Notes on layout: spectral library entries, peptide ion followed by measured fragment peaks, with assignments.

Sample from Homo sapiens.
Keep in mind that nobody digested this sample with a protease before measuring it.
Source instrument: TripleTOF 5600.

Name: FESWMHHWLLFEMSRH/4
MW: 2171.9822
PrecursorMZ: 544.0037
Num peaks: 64
110.070 23 immonium H
120.082 93 immonium F
159.092 29 immonium W
239.137 9
246.124 16
249.113 20
249.122 48 a2
259.118 8 b2-H2O
262.158 8
277.114 18 b2
277.126 14
393.190 14
399.196 9
399.210 17 y3
406.164 9 int MHH
504.233 11
522.234 8
530.238 19
530.244 12
530.252 29 y4
530.260 16
632.974 8 y14 3+
651.275 8
651.308 11
659.280 21
659.290 27 y5
659.304 12
659.311 12
669.284 10
669.293 10
669.305 16
669.318 14 y10-H2O 2+
782.394 8
806.337 16
806.348 12
806.356 19
806.365 10 y6
806.373 26
806.385 28
865.347 10
865.385 8
919.419 10
919.446 23 y7
919.458 15
919.475 10
919.492 9
971.407 8
978.426 11
978.435 10
978.448 12
978.466 10
1032.539 11 y8
1032.563 9
1091.498 15
1281.615 11
1367.680 16 b10
1579.574 8
1623.732 8 y12
1697.832 9
1895.877 38
1896.838 22 y14
2049.877 11
2171.975 53
2172.008 100
Conf.: 99%

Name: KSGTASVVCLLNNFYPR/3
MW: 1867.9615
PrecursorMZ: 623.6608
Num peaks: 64
120.081 23 immonium F
129.104 14
136.076 14 immonium Y
272.175 22 y2
283.176 11
316.122 20
317.194 17
349.147 11
401.217 20
435.238 25 y3
470.246 15
485.269 13
487.269 15
516.281 13
519.381 10
545.332 14
561.285 10
582.307 42 y4
615.277 12
618.338 29
631.339 49 b7
671.388 11
696.340 19 y5
713.331 12
730.392 14 b8
731.423 25
769.892 31
776.390 12
793.351 28 y6-NH3
798.523 11
810.391 100 y6
821.436 14
833.420 63 b9
844.545 11
919.479 12
923.468 43 y7
936.423 13
937.563 15
939.538 18
946.498 66 b10
975.446 12
1021.512 15
1030.516 10
1038.540 18
1139.555 19 y9
1221.603 13 y10-NH3
1225.658 23
1269.606 13
1287.622 16 b13
1385.702 17
1451.735 13
1465.689 13
1476.982 17
1577.784 11
1588.744 18
1605.826 15
1625.796 17
1635.783 11 y15-H2O
1651.659 11
1824.786 11
2083.883 10
2134.085 12
2155.030 12
2210.545 12
Conf.: 99%